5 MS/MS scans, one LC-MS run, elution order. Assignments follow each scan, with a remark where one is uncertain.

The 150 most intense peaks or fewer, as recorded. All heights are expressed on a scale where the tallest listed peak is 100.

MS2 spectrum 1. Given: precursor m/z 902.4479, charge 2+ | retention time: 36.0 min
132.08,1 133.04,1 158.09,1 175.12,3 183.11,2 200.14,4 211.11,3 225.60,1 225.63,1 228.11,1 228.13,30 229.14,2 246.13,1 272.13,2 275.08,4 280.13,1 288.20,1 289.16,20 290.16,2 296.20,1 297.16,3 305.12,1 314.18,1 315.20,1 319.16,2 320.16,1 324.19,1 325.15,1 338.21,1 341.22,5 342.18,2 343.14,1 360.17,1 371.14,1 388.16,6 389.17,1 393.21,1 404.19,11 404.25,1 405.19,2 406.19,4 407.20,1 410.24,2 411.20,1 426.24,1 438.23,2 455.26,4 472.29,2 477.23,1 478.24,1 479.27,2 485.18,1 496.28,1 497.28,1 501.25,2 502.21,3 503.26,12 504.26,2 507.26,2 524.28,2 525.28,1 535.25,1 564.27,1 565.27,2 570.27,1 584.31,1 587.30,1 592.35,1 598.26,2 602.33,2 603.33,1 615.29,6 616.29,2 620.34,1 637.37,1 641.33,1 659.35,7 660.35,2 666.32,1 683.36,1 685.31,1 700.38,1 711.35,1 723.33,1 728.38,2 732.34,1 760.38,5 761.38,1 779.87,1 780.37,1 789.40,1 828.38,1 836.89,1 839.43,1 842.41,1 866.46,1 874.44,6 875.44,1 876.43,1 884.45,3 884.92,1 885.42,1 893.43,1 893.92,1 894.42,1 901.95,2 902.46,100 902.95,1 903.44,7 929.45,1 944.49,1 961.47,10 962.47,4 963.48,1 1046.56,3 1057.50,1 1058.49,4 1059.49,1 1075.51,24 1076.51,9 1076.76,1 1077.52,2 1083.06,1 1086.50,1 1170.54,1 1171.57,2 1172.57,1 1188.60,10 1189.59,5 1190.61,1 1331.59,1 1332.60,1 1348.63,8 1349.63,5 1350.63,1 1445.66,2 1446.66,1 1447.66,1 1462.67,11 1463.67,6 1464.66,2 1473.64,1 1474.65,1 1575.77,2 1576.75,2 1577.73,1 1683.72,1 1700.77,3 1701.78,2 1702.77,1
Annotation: 175.12 y1 +R; 289.16 y2 +N; 404.19 y3 +D; 503.26 y4 +V; 602.33 y5 +V; 659.35 y6 +G; 874.44 y8 +NT; 961.47 y9 +S; 1075.51 y10 +N; 1188.60 y11 +I; 1348.63 y12 +C(+57.02); 1462.67 y13 +N; 228.13 b2 +IN; 341.22 b3 +I; 455.26 b4 +N; 615.29 b5 +C(+57.02); 728.38 b6 +I; 929.45 b8 +NS; 158.09 y1-NH3; 272.13 y2-NH3; 584.31 y5-H2O; 641.33 y6-H2O; 1057.50 y10-H2O; 1058.49 y10-NH3; 1171.57 y11-NH3; 1331.59 y12-NH3; 779.87 y14-NH3(2+); 836.89 y15-NH3(2+); 211.11 b2-NH3; 324.19 b3-NH3; 438.23 b4-NH3; 598.26 b5-NH3; 711.35 b6-NH3; 200.14 a2; 587.30 a5; 700.38 a6; 893.43 parent-NH3(2+); 901.95 parent(2+); 275.08 int. NC(+57.02); 342.18 int. NIN; 388.16 int. INC(+57.02); 501.25 int. INC(+57.02)I; 502.21 int. NINC(+57.02); 133.04 C(cam) immonium; 229.14 b2+i; 290.16 y2+i; 389.17 int. INC(+57.02)+i; 405.19 y3+i; 504.26 y4+i; 603.33 y5+i; 616.29 b5+i; 660.35 y6+i; 780.37 y14-NH3(2+)+i; 875.44 y8+i; 962.47 y9+i; 963.48 y9+2i; 1059.49 y10-NH3+i; 1076.51 y10+i; 1077.52 y10+2i; 1172.57 y11-NH3+i; 1189.59 y11+i; 1332.60 y12-NH3+i; 1349.63 y12+i; 1350.63 y12+2i; 1463.67 y13+i
Putative IDs:
- ININC(+57.02)INSNTGVVDNR isolated at M+1 - 99%

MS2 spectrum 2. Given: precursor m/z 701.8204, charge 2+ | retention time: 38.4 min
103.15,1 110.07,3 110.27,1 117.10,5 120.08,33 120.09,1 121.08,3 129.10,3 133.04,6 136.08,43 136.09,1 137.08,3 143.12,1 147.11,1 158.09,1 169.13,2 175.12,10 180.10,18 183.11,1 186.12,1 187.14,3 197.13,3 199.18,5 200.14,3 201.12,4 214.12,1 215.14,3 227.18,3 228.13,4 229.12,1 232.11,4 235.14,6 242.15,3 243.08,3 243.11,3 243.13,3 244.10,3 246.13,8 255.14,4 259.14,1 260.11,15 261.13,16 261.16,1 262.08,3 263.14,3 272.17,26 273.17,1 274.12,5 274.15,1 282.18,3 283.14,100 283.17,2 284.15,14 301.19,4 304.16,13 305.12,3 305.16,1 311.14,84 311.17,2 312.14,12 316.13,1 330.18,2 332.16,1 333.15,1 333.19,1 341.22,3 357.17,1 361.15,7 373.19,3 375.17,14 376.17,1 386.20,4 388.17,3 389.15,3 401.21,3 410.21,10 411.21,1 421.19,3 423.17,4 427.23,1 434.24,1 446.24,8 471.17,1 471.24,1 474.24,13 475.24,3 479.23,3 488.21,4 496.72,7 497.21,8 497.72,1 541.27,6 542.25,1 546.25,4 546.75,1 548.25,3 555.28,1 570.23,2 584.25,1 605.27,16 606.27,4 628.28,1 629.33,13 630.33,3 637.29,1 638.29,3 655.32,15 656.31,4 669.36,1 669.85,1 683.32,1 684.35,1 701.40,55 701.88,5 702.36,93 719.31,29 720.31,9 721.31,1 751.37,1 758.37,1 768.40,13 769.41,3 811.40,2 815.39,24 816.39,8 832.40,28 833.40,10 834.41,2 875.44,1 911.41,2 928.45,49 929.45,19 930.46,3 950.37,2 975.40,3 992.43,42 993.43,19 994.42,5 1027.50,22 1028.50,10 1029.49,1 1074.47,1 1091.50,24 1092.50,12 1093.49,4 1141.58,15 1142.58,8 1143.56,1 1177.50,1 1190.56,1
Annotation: 175.12 y1 +R; 272.17 y2 +P; 401.21 y3 +E; 548.25 y4 +M(+15.99); 605.27 y5 +G; 719.31 y6 +N; 832.40 y7 +L; 992.43 y8 +C(+57.02); 496.72 y8(2+); 1091.50 y9 +V; 546.25 y9(2+); 311.14 b2 +FY; 410.21 b3 +V; 570.23 b4 +C(+57.02); 683.32 b5 +L; 158.09 y1-NH3; 255.14 y2-NH3; 541.27 y5-CH4SO; 655.32 y6-CH4SO; 768.40 y7-CH4SO; 975.40 y8-NH3; 488.21 y8-NH3(2+); 1027.50 y9-CH4SO; 1074.47 y9-NH3; 1190.56 y10-CH4SO; 283.14 a2; 542.25 a4; 200.14 int. LN-CO; 228.13 int. LN; 232.11 int. VC(+57.02)-CO; 235.14 int. YV-CO; 246.13 int. C(+57.02)L-CO; 260.11 int. VC(+57.02); 263.14 int. YV; 274.12 int. C(+57.02)L; 373.19 int. VC(+57.02)L; 388.17 int. C(+57.02)LN; 423.17 int. YVC(+57.02); 120.08 F immonium; 133.04 C(cam) immonium; 136.08 Y immonium; 121.08 F immonium+i; 137.08 Y immonium+i; 273.17 y2+i; 284.15 a2+i; 312.14 b2+i; 411.21 b3+i; 546.75 y9(2+)+i; 606.27 y5+i; 720.31 y6+i; 769.41 y7-CH4SO+i; 833.40 y7+i; 834.41 y7+2i; 993.43 y8+i; 1028.50 y9-CH4SO+i; 1092.50 y9+i
Putative IDs:
- FYVC(+57.02)LNGM(+15.99)EPR isolated at M+1 - 99%

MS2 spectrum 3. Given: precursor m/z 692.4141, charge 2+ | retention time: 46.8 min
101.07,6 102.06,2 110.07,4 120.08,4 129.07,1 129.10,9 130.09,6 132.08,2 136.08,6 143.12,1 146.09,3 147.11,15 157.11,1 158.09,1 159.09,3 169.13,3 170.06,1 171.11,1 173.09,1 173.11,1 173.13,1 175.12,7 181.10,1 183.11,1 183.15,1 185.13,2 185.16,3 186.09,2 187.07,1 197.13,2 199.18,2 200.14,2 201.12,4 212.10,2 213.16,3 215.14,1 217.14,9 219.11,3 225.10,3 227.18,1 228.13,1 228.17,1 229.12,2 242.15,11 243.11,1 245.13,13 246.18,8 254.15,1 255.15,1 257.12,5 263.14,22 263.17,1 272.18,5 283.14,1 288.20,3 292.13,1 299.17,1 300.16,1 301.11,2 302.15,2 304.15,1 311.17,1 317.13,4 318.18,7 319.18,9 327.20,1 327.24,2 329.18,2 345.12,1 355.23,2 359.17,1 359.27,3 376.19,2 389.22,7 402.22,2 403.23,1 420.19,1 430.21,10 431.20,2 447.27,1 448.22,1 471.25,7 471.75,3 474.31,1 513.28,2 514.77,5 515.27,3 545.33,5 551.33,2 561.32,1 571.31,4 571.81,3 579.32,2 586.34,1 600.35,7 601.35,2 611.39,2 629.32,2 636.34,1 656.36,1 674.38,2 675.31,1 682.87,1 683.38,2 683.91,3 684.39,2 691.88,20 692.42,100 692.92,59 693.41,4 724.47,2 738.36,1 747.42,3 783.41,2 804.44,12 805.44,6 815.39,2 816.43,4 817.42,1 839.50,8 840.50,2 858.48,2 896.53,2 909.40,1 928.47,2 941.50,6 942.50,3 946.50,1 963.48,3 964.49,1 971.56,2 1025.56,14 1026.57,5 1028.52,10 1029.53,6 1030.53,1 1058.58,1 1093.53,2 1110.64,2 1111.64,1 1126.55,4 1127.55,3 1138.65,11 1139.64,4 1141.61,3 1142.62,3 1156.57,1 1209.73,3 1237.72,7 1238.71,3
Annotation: 147.11 y1 +K; 246.18 y2 +V; 359.27 y3 +L; 545.33 y5 +GE; 611.39 b5; 724.47 b6 +L; 839.50 b7 +D; 1025.56 b9 +GE; 513.28 b9(2+); 1138.65 b10 +L; 1237.72 b11 +V; 129.10 y1-H2O; 130.09 y1-NH3; 228.17 y2-H2O; 561.32 b10-NH3(2+); 1209.73 a11; 692.42 parent(2+); 102.06 E immonium; 692.92 parent(2+)+i; 840.50 b7+i; 1026.57 b9+i; 1139.64 b10+i
Putative IDs:
- RLVLELDGELVK - 99%

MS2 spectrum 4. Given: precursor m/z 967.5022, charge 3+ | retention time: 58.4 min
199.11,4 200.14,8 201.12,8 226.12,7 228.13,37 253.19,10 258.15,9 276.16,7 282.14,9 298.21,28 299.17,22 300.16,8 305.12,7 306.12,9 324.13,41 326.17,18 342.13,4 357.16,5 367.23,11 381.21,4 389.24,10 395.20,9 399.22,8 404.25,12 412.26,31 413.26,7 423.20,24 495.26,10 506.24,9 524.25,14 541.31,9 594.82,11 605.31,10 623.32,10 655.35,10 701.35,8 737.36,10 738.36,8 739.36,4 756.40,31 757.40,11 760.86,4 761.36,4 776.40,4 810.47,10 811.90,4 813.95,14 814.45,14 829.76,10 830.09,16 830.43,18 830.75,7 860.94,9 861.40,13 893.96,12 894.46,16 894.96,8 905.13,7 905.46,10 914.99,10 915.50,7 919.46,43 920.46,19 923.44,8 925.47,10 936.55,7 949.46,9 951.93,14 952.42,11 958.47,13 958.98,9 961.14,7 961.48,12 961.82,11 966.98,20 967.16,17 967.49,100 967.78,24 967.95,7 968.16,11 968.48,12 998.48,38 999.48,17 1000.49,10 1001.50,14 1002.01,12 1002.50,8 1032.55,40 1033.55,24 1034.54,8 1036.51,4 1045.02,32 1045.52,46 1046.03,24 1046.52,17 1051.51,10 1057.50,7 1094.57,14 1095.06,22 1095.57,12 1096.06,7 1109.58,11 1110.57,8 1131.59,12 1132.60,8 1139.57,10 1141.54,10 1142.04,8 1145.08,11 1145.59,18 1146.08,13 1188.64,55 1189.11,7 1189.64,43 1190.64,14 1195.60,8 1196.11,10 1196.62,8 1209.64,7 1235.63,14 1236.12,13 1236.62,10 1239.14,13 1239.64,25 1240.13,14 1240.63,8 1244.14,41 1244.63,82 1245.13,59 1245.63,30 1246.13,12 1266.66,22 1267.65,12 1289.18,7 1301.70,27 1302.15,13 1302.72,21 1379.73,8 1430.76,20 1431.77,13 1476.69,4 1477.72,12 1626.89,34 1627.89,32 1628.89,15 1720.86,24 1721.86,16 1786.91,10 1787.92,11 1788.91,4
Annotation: 404.25 y4; 541.31 y5 +H; 655.35 y6 +N; 756.40 y7 +T; 919.46 y8 +Y; 1032.55 y9 +L; 1188.64 y11 +GV; 594.82 y11(2+); 1301.70 y12 +L; 1430.76 y13 +E; 1626.89 y15 +PV; 813.95 y15(2+); 1786.91 y16 +C(+57.02); 893.96 y16(2+); 1001.50 y18(2+) +SQ; 1045.02 y19(2+) +S; 1094.57 y20(2+) +V; 1145.08 y21(2+) +T; 1195.60 y22(2+) +T; 1244.14 y23(2+) +P; 905.46 y25(3+) +IN; 298.21 b3 +LAI; 412.26 b4 +N; 810.47 b8; 949.46 y17-NH3(2+); 1036.51 y19-NH3(2+); 1235.63 y23-NH3(2+); 1239.14 b23-H2O(2+); 1239.64 b23-NH3(2+); 258.15 int. GTV; 282.14 int. PTT-H2O; 299.17 int. AIN; 300.16 int. PTT; 326.17 int. PVE; 395.20 int. HGTV; 399.22 int. PTTV; 413.26 b4+i; 757.40 y7+i; 814.45 y15(2+)+i; 894.46 y16(2+)+i; 894.96 y16(2+)+2i; 920.46 y8+i; 1002.01 y18(2+)+i; 1002.50 y18(2+)+2i; 1033.55 y9+i; 1045.52 y19(2+)+i; 1046.03 y19(2+)+2i; 1095.06 y20(2+)+i; 1145.59 y21(2+)+i; 1146.08 y21(2+)+2i; 1189.64 y11+i; 1190.64 y11+2i; 1196.11 y22(2+)+i; 1196.62 y22(2+)+2i; 1236.12 y23-NH3(2+)+i; 1236.62 y23-NH3(2+)+2i; 1240.13 b23-NH3(2+)+i; 1240.63 b23-NH3(2+)+2i; 1244.63 y23(2+)+i; 1245.13 y23(2+)+2i; 1245.63 y23(2+)+3i; 1431.77 y13+i; 1627.89 y15+i; 1628.89 y15+2i; 1787.92 y16+i
Putative IDs:
- LAINPTTVSSQC(+57.02)PVELGVLYTNHGTVK isolated at M+2 - 80%
- LAIN(+0.98)PTTVSSQC(+57.02)PVELGVLYTNHGTVK isolated at M+1 - 10%

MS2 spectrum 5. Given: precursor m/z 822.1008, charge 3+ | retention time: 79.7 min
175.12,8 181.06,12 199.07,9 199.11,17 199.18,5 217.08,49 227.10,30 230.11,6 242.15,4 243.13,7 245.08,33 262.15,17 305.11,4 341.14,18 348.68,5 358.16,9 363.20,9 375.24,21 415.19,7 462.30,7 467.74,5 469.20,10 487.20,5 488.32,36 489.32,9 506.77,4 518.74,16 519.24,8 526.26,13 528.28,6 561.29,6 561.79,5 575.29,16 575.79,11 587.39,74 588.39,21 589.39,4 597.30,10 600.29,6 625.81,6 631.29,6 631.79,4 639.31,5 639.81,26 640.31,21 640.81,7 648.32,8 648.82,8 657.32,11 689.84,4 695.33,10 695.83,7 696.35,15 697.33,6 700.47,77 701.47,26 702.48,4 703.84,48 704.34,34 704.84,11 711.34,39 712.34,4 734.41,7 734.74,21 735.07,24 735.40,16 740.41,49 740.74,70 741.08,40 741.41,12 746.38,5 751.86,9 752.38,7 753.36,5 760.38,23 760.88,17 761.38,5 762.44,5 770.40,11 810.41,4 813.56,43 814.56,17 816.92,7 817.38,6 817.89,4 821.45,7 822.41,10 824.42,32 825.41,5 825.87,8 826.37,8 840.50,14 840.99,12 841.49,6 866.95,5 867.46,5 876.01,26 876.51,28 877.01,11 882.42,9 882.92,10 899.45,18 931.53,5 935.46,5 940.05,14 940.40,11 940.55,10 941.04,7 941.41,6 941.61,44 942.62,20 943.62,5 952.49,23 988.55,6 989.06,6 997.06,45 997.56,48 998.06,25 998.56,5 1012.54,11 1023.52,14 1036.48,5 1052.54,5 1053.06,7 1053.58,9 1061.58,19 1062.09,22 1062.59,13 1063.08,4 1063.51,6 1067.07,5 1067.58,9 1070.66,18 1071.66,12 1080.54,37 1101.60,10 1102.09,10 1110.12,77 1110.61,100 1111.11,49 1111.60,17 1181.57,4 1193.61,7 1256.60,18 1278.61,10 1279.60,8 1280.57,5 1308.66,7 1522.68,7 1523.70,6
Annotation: 175.12 y1 +R; 262.15 y2 +S; 375.24 y3 +L; 488.32 y4 +L; 587.39 y5 +V; 700.47 y6 +I; 813.56 y7 +L; 941.61 y8 +Q; 1070.66 y9 +E; 762.44 y13(2+); 840.50 y14(2+) +R; 876.01 y15(2+) +A; 940.05 y16(2+) +Q; 997.06 y17(2+) +N; 1061.58 y18(2+) +E; 1110.12 y19(2+) +P; 740.41 y19(3+); 245.08 b2 +DE; 1522.68 b13; 825.87 b14(2+) +Q; 882.42 b15(2+) +L; 462.30 y8-H2O(2+); 931.53 y16-NH3(2+); 988.55 y17-NH3(2+); 1101.60 y19-NH3(2+); 217.08 a2; 199.11 int. EP-CO; 227.10 int. EP; 242.15 int. QL; 243.13 int. LE; 341.14 int. PEN; 469.20 int. PENQ; 696.35 int. PENQAR; 489.32 y4+i; 588.39 y5+i; 589.39 y5+2i; 701.47 y6+i; 702.48 y6+2i; 740.74 y19(3+)+i; 741.08 y19(3+)+2i; 741.41 y19(3+)+3i; 814.56 y7+i; 826.37 b14(2+)+i; 840.99 y14(2+)+i; 841.49 y14(2+)+2i; 876.51 y15(2+)+i; 877.01 y15(2+)+2i; 882.92 b15(2+)+i; 940.55 y16(2+)+i; 942.62 y8+i; 943.62 y8+2i; 989.06 y17-NH3(2+)+i; 997.56 y17(2+)+i; 998.06 y17(2+)+2i; 998.56 y17(2+)+3i; 1062.09 y18(2+)+i; 1062.59 y18(2+)+2i; 1071.66 y9+i; 1102.09 y19-NH3(2+)+i; 1110.61 y19(2+)+i; 1111.11 y19(2+)+2i; 1111.60 y19(2+)+3i
Putative IDs:
- DEPENQARPENLEQLIVLLSR isolated at M+1 - 99%

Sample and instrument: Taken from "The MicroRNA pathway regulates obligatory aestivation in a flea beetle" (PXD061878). The origin of the sample is Psylliodes chrysocephalus. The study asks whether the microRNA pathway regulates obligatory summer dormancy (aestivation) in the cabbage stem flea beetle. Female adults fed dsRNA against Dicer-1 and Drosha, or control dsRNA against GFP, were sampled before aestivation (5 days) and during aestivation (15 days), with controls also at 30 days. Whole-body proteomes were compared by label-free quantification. Recorded for this sample: material: whole body, adult females (pool of 4). Enzyme used for proteolysis: trypsin. Data were collected with HCD fragmentation on Q Exactive.